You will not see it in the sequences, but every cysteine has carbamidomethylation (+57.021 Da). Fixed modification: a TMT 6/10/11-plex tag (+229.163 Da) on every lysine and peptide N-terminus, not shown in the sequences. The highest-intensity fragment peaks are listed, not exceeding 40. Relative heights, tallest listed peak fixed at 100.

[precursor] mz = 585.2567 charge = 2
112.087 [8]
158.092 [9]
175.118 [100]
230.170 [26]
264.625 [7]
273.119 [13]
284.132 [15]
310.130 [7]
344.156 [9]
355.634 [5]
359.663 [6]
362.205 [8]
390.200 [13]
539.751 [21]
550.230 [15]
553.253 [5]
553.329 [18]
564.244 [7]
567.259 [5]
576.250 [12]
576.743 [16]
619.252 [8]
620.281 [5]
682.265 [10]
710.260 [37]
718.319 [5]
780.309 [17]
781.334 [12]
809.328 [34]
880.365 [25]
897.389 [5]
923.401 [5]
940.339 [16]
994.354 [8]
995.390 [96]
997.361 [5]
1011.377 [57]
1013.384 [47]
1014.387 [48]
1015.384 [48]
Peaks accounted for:
175.118	y1 +R
620.281	y5
780.309	y6 +C
390.200	b1 +C
550.230	b2 +C
710.260	b3 +C
809.328	b4 +V
880.365	b5 +A
995.390	b6 +D
158.092	y1-NH3
273.119	y2-NH3
344.156	y3-NH3
362.205	a1
682.265	a3
781.334	a4
576.250	parent-H2O(2+)
576.743	parent-NH3(2+)
112.087	immonium R-NH3
230.170	tag ion
Candidate peptides:
  CCCVADR	very high, 99%
Modified residues: only the fixed ones | Protein match: Succinate dehydrogenase [ubiquinone] flavoprotein subunit, mitochondrial (SDHA, A0ABI7VTC6) | Protein positions: 201-207 | Order not shown by the fragments: none

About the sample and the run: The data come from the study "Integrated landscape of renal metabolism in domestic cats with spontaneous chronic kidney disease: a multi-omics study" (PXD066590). Material from Felis catus was analysed. Recorded for this sample: material: kidney cortex. Protease used: trypsin. Spectra from Orbitrap Fusion Lumos.